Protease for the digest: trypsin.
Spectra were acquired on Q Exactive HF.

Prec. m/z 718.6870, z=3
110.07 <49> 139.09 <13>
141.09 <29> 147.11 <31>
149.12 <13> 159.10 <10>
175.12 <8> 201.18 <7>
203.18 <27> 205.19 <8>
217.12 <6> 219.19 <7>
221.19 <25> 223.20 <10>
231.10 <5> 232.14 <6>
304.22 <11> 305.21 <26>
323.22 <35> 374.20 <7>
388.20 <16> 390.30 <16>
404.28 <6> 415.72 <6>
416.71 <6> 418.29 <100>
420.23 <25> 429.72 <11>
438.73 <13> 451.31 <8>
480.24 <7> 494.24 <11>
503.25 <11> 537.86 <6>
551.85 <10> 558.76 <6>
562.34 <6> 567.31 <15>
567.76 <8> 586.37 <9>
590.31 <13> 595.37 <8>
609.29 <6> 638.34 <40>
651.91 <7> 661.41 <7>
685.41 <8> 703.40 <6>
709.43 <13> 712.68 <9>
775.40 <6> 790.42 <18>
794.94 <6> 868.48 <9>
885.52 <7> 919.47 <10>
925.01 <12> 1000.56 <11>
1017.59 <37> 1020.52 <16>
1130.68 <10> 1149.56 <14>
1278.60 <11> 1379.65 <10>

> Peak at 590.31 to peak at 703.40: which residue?
The distance between the peaks is 113.09, which fits the residue mass of leucine or isoleucine (L/I), 113.08.

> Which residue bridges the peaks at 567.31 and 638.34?
Difference 71.03, in line with alanine (A) (residue mass 71.04).

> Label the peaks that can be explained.
  110.07 Imm-H
  638.34 b3
  420.23 b1
  790.42 y7
  1020.52 y9
  388.20 b4²⁺
  567.31 b2
  1149.56 y10
  438.73 b5²⁺
  590.31 y5
  429.72 b5-H2O²⁺
  494.24 b6-H2O²⁺
  1278.60 y11
  503.25 b6²⁺
  1379.65 y12
  919.47 y8
  712.68 precursor-H2O³⁺
  175.12 y1
  775.40 b4
  609.29 b8-H2O²⁺
  558.76 b7-H2O²⁺
  232.14 y2
  703.40 y6

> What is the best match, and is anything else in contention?
- [iTRAQ8plex]-DFAHTEETESIMQVGR - almost certain, 99%

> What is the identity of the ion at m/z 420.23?
m/z 420.23 is due to b1, that is, the first residue (D), charge 1+.

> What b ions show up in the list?
b1, b2, b3, b4, b5 and b6.

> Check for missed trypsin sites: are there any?
The peptide contains none.